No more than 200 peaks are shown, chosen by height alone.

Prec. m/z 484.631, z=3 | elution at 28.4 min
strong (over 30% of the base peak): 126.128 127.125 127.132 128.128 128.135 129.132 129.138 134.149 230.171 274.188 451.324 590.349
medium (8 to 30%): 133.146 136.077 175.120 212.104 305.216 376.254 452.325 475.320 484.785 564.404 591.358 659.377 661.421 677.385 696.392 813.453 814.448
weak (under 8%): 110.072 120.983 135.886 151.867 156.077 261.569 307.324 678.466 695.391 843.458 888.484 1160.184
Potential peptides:
* (tmtpro)-AVDSPNIK(tmtpro) (almost certain)
PTMs: a TMTpro tag on the N-terminus and a TMTpro tag on K8
Elemental formula: C52[13C]14H112N12[15N]4O19
Bonds covered: 6 of 7
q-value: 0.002
Source protein: ATP-dependent RNA helicase DHX30 (Dhx30, Q99PU8)
Order not shown by the fragments: P5-N6
Labelled peaks: reporter (126.128), reporter (127.125), reporter (127.132), reporter (128.128), reporter (128.135), reporter (129.132), reporter (129.138), reporter (133.146), reporter (134.149), PN internal (212.104), y2-NH3 2+ (274.188), tag ion (305.216), b1 (376.254), y1 (451.324), y1 iso1 (452.325), b2 (475.320), y2 (564.404), b3 (590.349), b3 iso1 (591.358), b4-H2O (659.377), y3-NH3 (661.421), b4 (677.385), b6 (888.484)

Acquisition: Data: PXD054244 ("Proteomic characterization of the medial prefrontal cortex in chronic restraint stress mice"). Species: Mus musculus. Sample details: material: medial prefrontal cortex. The proteins were cleaved with trypsin. Acquisition instrument: Orbitrap Fusion Lumos.